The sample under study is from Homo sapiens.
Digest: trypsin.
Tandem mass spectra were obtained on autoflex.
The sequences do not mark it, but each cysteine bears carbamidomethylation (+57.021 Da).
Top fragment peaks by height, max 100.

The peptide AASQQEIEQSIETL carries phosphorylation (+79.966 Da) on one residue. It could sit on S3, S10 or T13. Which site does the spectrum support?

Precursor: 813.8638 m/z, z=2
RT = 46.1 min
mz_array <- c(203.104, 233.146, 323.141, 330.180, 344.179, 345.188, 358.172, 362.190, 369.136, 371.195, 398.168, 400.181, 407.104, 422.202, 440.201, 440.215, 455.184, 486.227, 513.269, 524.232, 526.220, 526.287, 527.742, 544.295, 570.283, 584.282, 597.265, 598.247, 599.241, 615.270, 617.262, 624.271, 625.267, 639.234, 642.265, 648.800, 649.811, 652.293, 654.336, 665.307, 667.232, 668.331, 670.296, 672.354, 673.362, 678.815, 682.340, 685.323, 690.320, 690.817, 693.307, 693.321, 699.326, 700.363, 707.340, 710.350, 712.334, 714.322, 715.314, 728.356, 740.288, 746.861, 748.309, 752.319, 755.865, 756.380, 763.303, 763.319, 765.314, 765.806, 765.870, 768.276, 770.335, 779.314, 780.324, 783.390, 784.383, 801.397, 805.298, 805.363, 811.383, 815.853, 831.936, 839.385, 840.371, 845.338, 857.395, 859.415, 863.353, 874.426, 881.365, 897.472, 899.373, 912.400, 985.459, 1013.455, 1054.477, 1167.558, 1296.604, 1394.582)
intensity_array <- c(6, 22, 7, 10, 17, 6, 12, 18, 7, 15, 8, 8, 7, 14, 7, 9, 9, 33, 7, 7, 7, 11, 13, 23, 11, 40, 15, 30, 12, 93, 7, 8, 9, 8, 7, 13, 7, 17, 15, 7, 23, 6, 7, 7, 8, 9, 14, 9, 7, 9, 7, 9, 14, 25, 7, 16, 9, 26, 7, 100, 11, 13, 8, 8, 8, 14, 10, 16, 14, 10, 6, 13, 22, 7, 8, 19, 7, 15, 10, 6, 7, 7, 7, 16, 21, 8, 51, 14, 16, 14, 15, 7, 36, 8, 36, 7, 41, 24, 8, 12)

The answer is S10, corresponding to AASQQEIEQS[Phospho]IETL. S10 fits y2 at 233.146, y3 at 362.190 and b12 at 1394.582; the alternative, T13, fails to. On the basis of b6 at 615.270, b7 at 728.356 and b8 at 857.395, the site that fits is S10, not S3.

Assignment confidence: 0.99
What each peak is: 728.36 -> b7, 615.27 -> b6, 857.40 -> b8, 1054.48 -> b10-H3PO4, 985.46 -> b9, 899.37 -> y7, 486.23 -> b5, 598.25 -> b6-NH3, 700.36 -> a7, 1167.56 -> b11-H3PO4, 544.30 -> y5-H3PO4, 770.34 -> y6, 233.15 -> y2, 840.37 -> b8-NH3, 362.19 -> y3, 344.18 -> y3-H2O, 710.35 -> b7-H2O, 839.39 -> b8-H2O, 801.40 -> y7-H3PO4, 881.37 -> y7-H2O, 597.27 -> b6-H2O, 358.17 -> b4, 1394.58 -> b12, 1296.60 -> b12-H3PO4, 624.27 -> y5-H2O, 752.32 -> y6-H2O, 672.35 -> y6-H3PO4, 642.27 -> y5, 805.36 -> precursor-NH3^2